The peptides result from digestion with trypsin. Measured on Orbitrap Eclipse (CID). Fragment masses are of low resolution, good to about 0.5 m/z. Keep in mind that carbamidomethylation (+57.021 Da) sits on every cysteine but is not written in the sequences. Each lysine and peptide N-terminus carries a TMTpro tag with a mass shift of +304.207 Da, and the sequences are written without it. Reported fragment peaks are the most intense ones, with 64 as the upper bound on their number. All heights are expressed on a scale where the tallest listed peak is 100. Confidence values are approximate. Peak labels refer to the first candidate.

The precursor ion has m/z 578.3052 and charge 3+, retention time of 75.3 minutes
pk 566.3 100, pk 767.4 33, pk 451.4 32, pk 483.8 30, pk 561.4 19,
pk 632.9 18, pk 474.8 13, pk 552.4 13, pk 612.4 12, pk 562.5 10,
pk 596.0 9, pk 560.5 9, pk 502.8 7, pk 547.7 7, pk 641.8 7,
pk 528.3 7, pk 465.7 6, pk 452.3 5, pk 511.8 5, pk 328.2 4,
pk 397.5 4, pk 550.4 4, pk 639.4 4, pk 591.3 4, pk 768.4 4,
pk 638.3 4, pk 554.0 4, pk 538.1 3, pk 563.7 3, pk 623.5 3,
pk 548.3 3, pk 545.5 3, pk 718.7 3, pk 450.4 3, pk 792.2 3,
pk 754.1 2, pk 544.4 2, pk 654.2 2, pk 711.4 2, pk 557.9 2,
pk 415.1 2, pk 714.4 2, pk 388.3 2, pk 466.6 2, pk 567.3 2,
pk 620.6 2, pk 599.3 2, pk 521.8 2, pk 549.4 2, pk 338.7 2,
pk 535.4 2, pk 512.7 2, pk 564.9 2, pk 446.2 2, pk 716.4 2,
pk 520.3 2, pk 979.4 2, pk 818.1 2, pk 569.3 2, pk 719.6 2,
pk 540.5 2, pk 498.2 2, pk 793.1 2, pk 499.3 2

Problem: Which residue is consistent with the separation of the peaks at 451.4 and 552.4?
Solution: The two peaks differ by 101.0; this matches threonine (T), residue mass 101.0.

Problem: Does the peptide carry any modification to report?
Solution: No, none to report.

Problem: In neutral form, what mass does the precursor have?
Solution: Multiplying (m/z − 1.00728) by 3 gives a neutral mass of 1731.894 Da.

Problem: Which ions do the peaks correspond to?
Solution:
ion	m/z
b3+	767.4
y1+	451.4
y6++	483.8
y6-H2O++	474.8
y2+	552.4
y3+	639.4
b7++	591.3
b3+ isotope	768.4
b2+	638.3

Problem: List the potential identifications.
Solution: FWEPDDSTK 0.99

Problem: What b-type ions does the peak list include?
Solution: b2, b3 and b7.

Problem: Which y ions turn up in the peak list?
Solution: y1, y2, y3 and y6.